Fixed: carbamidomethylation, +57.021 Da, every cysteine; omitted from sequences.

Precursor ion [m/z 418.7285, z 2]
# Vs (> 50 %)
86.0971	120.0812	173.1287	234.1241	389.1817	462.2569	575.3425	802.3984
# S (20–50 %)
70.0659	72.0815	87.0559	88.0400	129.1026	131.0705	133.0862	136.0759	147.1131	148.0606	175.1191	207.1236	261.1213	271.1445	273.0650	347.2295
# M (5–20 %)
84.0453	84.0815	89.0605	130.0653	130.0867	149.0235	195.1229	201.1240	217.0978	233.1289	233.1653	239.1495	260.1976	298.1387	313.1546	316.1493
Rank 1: NFLDSLK
Assignment confidence: very high, 99%
Other candidates: none in contention
Modifications: none
Elemental formula: C38H61N9O12
Calculated monoisotopic mass: 835.4440 Da
Matched intensity: 48%
Backbone bonds with an ion: 5 of 6
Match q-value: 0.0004
Protein's organism: Sordaria macrospora
Neutral mass: 835.442 Da
Residues whose order the peaks leave open: N1-F2
Matched peaks: y1 at 147.1131, y2 at 260.1976, y3 at 347.2295, y4 at 462.2569, y5 at 575.3425, y1-H2O at 129.1026, y1-NH3 at 130.0867, a1 at 87.0559, a2 at 234.1241, LDS-H2O internal at 298.1387, LDS internal at 316.1493, imm K-NH3 at 84.0815, imm L/I at 86.0971, imm D at 88.0400, imm F at 120.0812

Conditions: This sample is of Sordaria macrospora origin. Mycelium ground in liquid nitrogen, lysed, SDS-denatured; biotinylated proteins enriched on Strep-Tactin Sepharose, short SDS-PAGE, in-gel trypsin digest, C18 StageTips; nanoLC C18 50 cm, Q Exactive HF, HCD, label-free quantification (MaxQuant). Experimental condition: material: mycelium; medium: Sordaria Westergaard's medium with 50 nM biotin and 40 mg/L arginine; time: 4 days growth; treatment: biotin boost 10 µM, 30 min; extract: biotin affinity purification (Strep-Tactin). Peptides were produced with trypsin as the protease. Analysis was carried out on Q Exactive HF. The peak lists were processed by MaxQuant, which moves fragments of known charge to their 1+ m/z.